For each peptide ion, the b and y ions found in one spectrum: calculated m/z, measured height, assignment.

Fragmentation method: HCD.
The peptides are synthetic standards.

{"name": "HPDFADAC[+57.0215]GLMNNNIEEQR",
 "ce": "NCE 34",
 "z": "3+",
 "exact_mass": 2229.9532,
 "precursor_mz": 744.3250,
 "peaks": [[175.119,755,"y1"],[235.119,339,"b2"],[303.178,439,"y2"],[432.220,307,"y3"],[561.263,736,"y4"],[568.251,252,"b5"],[674.347,477,"y5"],[683.278,360,"b6"],[754.315,296,"b7"],[788.390,408,"y6"],[902.433,509,"y7"],[971.368,999,"b9"],[1016.476,917,"y8"],[1084.452,640,"b10"],[1147.516,520,"y9"],[1260.600,153,"y10"],[1317.622,144,"y11"]]}

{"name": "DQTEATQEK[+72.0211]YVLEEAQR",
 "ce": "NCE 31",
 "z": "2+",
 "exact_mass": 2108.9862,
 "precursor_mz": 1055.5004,
 "peaks": [[175.119,307,"y1"],[244.093,880,"b2"],[303.178,212,"y2"],[345.140,363,"b3"],[374.215,465,"y3"],[474.183,180,"b4"],[503.257,465,"y4"],[504.261,142,"y8^2"],[545.220,210,"b5"],[552.246,18,"b9^2"],[632.300,796,"y5"],[646.268,186,"b6"],[732.870,17,"y11^2"],[745.384,999,"y6"],[774.326,36,"b7"],[783.394,51,"y12^2"],[804.375,31,"b13^2"],[844.452,673,"y7"],[903.369,173,"b8"],[1007.516,763,"y8"],[1103.485,70,"b9"],[1207.632,568,"y9"],[1266.548,107,"b10"],[1336.674,603,"y10"],[1365.617,31,"b11"],[1464.733,344,"y11"],[1565.781,384,"y12"],[1636.818,310,"y13"],[1765.860,110,"y14"]]}

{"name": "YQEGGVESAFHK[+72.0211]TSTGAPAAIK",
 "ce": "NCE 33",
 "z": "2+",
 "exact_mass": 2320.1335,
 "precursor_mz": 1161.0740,
 "peaks": [[147.113,277,"y1"],[260.197,227,"y2"],[292.129,420,"b2"],[331.234,290,"y3"],[402.271,65,"y4"],[421.172,124,"b3"],[478.193,22,"b4"],[499.324,999,"y5"],[535.215,72,"b5"],[570.361,110,"y6"],[627.382,225,"y7"],[634.283,26,"b6"],[728.430,137,"y8"],[763.326,56,"b7"],[779.915,43,"y15^2"],[815.462,196,"y9"],[844.436,36,"y16^2"],[847.886,21,"b15^2"],[911.916,51,"b17^2"],[916.510,347,"y10"],[921.395,33,"b9"],[950.992,135,"y19^2"],[960.442,24,"b18^2"],[995.961,38,"b19^2"],[1015.513,134,"y20^2"],[1068.463,28,"b10"],[1116.626,327,"y11"],[1205.522,204,"b11"],[1253.685,363,"y12"],[1400.753,209,"y13"],[1405.638,171,"b12"],[1471.790,107,"y14"],[1506.686,63,"b13"],[1558.822,121,"y15"],[1687.865,121,"y16"],[1751.787,63,"b16"],[1822.824,212,"b17"],[1900.976,33,"y19"]]}

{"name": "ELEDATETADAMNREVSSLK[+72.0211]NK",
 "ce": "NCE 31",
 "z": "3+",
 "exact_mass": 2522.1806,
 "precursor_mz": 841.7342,
 "peaks": [[147.113,137,"y1"],[243.134,761,"b2"],[261.156,481,"y2"],[331.198,10,"y5^2"],[372.177,116,"b3"],[374.714,7,"y6^2"],[424.248,12,"y7^2"],[461.272,339,"y3"],[487.203,103,"b4"],[558.241,58,"b5"],[566.820,20,"y9^2"],[574.356,113,"y4"],[623.841,37,"y10^2"],[659.288,31,"b6"],[661.388,117,"y5"],[689.361,86,"y11^2"],[724.880,374,"y12^2"],[748.420,229,"y6"],[782.393,134,"y13^2"],[788.331,8,"b7"],[817.912,382,"y14^2"],[847.488,41,"y7"],[868.436,625,"y15^2"],[888.391,24,"b16^2"],[889.379,16,"b8"],[932.957,549,"y16^2"],[960.416,2,"b9"],[983.481,999,"y17^2"],[1019.000,406,"y18^2"],[1076.513,556,"y19^2"],[1132.023,105,"b20^2"],[1132.632,12,"y9"],[1141.034,391,"y20^2"],[1189.045,5,"b21^2"],[1246.675,25,"y10"],[1377.715,22,"y11"],[1391.563,4,"b13"],[1448.753,39,"y12"],[1563.780,17,"y13"]]}

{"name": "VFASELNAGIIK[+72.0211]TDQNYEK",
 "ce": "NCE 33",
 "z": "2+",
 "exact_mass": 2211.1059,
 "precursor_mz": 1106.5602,
 "peaks": [[147.113,154,"y1"],[247.144,790,"b2"],[276.155,156,"y2"],[318.181,424,"b3"],[405.213,130,"b4"],[439.219,274,"y3"],[534.256,110,"b5"],[553.262,323,"y4"],[647.340,72,"b6"],[662.343,60,"y10^2"],[681.320,469,"y5"],[761.383,67,"b7"],[796.347,447,"y6"],[832.420,234,"b8"],[889.441,104,"b9"],[897.395,956,"y7"],[1002.525,70,"b10"],[1097.511,999,"y8"],[1210.595,986,"y9"],[1323.679,217,"y10"],[1380.701,929,"y11"],[1451.738,433,"y12"],[1565.781,462,"y13"],[1678.865,160,"y14"]]}